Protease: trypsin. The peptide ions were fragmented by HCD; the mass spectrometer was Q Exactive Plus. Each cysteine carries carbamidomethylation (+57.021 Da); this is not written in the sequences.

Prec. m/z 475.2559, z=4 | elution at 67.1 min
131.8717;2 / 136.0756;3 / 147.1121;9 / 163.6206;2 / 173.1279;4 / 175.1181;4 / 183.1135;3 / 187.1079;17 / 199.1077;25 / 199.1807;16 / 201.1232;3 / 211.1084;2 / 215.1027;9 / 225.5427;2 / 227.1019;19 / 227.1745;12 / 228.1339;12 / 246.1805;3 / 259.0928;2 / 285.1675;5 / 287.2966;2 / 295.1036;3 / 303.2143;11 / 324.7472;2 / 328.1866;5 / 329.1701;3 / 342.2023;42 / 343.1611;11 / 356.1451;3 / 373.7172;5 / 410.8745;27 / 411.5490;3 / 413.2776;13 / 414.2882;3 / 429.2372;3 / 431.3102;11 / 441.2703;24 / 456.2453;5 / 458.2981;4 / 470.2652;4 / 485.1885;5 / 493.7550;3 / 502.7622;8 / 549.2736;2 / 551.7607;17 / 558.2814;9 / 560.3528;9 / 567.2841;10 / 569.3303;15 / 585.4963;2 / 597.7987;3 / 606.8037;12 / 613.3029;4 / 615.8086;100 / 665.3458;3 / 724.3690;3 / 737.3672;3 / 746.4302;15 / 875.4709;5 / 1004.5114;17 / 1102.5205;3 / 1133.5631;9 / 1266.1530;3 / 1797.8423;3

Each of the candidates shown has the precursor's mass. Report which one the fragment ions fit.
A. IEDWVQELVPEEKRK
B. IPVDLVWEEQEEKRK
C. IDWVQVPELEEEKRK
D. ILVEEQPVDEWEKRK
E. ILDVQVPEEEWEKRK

Chosen: E (ILDVQVPEEEWEKRK).

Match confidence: 0.99
Ions assigned:
615.8086  y_9 2+
342.2023  b_3
410.8745  y_9 3+
199.1077  internal PE-CO
441.2703  b_4
227.1019  internal PE
187.1079  internal DV-CO
1004.5114  y_7
199.1807  a_2
569.3303  b_5
746.4302  y_5
413.2776  a_4
606.8037  y_9-H2O 2+
227.1745  b_2
228.1339  internal VQ
431.3102  y_3
343.1611  internal DVQ
303.2143  y_2
567.2841  y_8 2+
215.1027  internal DV
558.2814  y_8-H2O 2+
147.1121  y_1
1133.5631  y_8
560.3528  y_4
502.7622  y_7 2+
875.4709  y_6
456.2453  internal LDVQ
328.1866  internal LDV
373.7172  y_5 2+
485.1885  internal PEEE
493.7550  y_7-H2O 2+
665.3458  y_10 2+
414.2882  y_3-NH3
356.1451  internal PEE
429.2372  y_6-H2O 2+
259.0928  internal EE